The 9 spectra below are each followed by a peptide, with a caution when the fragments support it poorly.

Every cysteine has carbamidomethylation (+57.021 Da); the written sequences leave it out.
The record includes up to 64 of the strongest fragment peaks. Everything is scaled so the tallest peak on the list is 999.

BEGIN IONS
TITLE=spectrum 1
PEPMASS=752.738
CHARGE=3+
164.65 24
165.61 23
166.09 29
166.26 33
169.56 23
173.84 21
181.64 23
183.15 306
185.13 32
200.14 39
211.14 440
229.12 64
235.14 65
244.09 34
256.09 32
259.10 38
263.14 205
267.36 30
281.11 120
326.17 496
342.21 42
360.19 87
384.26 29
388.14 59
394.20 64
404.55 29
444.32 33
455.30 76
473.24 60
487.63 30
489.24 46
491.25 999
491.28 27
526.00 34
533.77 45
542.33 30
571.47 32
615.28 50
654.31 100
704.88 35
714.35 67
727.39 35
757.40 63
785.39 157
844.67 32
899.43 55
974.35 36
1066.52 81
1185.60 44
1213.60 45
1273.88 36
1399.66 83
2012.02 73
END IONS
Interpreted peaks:
y4	444.32
b3 +SGN	259.10
b4 +E	388.14
b7 +IGR	714.35
b8 +A	785.39
b11 +PPS	1066.52
b11 2+	533.77
b12 +F	1213.60
b14 +AD	1399.66
b21	2012.02
a8	757.40
a12	1185.60
Sequence: SGNEIGRAPPSFADASIAAKAIL (confidence 90%)
Modifications: none
Share of listed intensity explained: 16%
Protein's organism: Caenorhabditis elegans

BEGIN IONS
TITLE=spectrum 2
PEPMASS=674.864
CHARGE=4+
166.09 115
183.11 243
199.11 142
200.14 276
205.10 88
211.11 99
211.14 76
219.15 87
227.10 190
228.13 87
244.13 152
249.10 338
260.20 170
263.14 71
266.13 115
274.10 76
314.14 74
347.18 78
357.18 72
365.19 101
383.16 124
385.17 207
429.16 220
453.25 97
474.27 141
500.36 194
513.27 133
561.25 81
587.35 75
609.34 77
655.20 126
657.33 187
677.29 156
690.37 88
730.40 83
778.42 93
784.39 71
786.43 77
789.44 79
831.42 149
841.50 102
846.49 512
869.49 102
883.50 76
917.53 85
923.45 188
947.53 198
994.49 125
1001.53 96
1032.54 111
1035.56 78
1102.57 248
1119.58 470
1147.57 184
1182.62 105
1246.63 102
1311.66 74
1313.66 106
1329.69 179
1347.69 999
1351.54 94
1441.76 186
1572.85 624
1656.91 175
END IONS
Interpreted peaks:
y2 +KL	260.20
y6	690.37
y7 +V	789.44
y8 +K	917.53
y14	1572.85
y19 2+	1035.56
b2 +QV	228.13
y14-NH3 2+	778.42
b2-NH3	211.11
b4-NH3	383.16
b6-H2O	609.34
b9-NH3	923.45
b10-NH3	994.49
a2	200.14
PTD internal	314.14
PTDA internal	385.17
PESD internal	429.16
Sequence: QVDGVKPTDALPESDVKKVSDLDKL (confidence 90%)
Modifications: none
Share of listed intensity explained: 26%
Protein's organism: Caenorhabditis elegans

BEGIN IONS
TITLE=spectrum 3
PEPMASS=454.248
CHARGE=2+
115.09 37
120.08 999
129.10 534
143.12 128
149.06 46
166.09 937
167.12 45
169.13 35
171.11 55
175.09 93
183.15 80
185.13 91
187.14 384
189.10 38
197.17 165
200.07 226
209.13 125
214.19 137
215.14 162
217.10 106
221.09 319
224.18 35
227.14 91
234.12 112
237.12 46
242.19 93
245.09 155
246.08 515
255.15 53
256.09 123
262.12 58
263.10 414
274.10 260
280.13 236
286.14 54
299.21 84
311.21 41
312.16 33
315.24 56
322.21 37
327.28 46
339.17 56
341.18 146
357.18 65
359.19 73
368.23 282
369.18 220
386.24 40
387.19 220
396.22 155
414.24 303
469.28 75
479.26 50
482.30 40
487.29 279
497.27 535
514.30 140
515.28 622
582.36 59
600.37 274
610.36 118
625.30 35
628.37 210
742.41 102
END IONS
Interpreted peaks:
y1 +F	166.09
y2 +N	280.13
b2 +KI	242.19
b3 +G	299.21
b4 +D	414.24
b5 +T	515.28
b6 +I	628.37
b7 +N	742.41
y2-H2O	262.12
y2-NH3	263.10
b2-H2O	224.18
b4-H2O	396.22
b5-H2O	497.27
b6-H2O	610.36
a2	214.19
a4	386.24
a5	487.29
a6	600.37
IG-CO internal	143.12
IG internal	171.11
TI-CO internal	187.14
TI internal	215.14
GDT-H2O internal	256.09
GDT internal	274.10
IGD internal	286.14
IGDT internal	387.19
F immonium	120.08
Sequence: KIGDTINF (confidence 95%)
Modifications: none
Share of listed intensity explained: 62%
Protein's organism: Caenorhabditis elegans

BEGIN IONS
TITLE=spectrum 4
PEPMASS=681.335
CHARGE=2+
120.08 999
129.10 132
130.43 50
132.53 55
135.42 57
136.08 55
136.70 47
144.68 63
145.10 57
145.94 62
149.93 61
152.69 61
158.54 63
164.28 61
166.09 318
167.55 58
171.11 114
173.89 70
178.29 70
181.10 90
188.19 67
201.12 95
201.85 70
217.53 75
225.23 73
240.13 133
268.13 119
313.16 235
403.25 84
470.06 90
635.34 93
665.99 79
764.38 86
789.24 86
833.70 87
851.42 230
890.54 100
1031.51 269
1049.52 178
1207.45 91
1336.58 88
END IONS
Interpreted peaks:
y1 +F	166.09
y2 +F	313.16
b5	635.34
b6 +E	764.38
b7 +S	851.42
b9 +PT	1049.52
b2-H2O	240.13
b9-H2O	1031.51
F immonium	120.08
Sequence: KETYLESPTFF (confidence 98%)
Modifications: none
Share of listed intensity explained: 51%
Protein's organism: Caenorhabditis elegans

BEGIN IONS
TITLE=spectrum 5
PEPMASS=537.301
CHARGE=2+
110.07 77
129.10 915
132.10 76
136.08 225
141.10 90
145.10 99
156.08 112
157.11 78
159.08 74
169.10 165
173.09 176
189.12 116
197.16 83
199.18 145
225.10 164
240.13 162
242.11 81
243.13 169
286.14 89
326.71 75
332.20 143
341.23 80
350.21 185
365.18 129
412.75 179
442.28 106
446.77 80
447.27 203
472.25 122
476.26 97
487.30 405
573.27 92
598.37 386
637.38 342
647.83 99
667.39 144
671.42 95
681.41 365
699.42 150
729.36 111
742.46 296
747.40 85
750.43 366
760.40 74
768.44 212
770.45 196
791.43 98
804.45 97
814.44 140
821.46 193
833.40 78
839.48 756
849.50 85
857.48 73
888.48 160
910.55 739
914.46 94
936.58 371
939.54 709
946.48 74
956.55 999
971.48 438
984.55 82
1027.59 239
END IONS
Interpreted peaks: no ion series assigned
Sequence: none found

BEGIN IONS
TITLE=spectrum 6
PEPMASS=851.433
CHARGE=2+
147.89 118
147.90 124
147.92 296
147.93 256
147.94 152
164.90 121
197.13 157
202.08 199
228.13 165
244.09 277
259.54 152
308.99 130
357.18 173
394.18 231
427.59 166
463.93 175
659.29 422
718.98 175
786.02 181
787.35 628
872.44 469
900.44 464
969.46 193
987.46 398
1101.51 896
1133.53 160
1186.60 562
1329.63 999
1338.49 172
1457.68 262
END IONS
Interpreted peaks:
b5	659.29
b6 +Q	787.35
b7 +L	900.44
b8 +S	987.46
b9 +N	1101.51
b11 +ID	1329.63
b12 +Q	1457.68
b8-H2O	969.46
a7	872.44
SN internal	202.08
NI internal	228.13
DQ internal	244.09
IDQ internal	357.18
Sequence: NRVCEQLSNIDQLL (confidence 99%)
Modifications: only the fixed ones
Share of listed intensity explained: 62%
Protein's organism: Caenorhabditis elegans

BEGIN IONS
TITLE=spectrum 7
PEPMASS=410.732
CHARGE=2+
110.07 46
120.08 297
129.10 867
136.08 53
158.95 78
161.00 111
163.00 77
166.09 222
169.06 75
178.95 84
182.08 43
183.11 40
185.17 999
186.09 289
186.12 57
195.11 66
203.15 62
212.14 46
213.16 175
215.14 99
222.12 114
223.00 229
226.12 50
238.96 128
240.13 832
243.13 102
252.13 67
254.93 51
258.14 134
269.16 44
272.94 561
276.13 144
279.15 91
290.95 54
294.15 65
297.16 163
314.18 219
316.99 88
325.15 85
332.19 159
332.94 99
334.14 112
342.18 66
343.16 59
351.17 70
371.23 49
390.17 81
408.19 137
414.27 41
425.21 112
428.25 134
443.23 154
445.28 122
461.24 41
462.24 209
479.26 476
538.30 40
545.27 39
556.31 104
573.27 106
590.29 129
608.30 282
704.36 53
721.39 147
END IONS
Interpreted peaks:
y1 +F	166.09
y2 +Q	294.15
y3 +G	351.17
y4 +K	479.26
y4 2+	240.13
y5 +E	608.30
y6 +L	721.39
b2 +VL	213.16
y2-H2O	276.13
y3-NH3	334.14
y4-NH3	462.24
y5-H2O	590.29
y6-NH3	704.36
a2	185.17
GQ internal	186.09
KG internal	186.12
LE-CO internal	215.14
LE internal	243.13
EK internal	258.14
KGQ internal	314.18
LEK internal	371.23
LEKG internal	428.25
EKGQ internal	443.23
F immonium	120.08
Sequence: VLEKGQF (confidence 98%)
Modifications: none
Share of listed intensity explained: 54%
Protein's organism: Caenorhabditis elegans

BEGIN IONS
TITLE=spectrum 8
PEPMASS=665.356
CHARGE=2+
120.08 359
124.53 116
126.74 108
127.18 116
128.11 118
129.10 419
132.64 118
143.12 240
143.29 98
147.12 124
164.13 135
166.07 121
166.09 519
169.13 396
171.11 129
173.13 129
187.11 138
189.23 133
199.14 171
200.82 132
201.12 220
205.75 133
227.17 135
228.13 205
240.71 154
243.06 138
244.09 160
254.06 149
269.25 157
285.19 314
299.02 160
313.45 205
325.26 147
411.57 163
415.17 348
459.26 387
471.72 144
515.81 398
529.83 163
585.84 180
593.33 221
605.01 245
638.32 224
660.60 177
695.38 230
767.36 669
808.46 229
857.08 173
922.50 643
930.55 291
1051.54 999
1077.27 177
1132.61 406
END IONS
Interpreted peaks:
y1 +F	166.09
b3 +KGV	285.19
b7	695.38
b8 +L	808.46
b9 +N	922.50
b10 +E	1051.54
PPTDLN internal	638.32
F immonium	120.08
Sequence: KGVPPTDLNELF (confidence 98%)
Modifications: none
Share of listed intensity explained: 28%
Protein's organism: Caenorhabditis elegans

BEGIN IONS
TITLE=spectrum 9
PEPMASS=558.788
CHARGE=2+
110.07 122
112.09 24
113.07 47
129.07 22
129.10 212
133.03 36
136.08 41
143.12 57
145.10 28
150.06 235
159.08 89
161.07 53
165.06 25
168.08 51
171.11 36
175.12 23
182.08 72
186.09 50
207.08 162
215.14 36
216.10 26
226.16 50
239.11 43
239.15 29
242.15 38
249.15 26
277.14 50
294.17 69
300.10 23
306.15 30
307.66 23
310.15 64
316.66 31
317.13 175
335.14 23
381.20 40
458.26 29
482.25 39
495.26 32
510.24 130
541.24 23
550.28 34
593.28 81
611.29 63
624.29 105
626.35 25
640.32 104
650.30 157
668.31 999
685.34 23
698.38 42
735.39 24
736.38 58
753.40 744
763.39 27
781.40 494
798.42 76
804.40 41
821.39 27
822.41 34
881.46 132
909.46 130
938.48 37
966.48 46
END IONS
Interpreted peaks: no ion series assigned
Sequence: none found

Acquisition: Organism of origin: Caenorhabditis elegans. The protease here was chymotrypsin.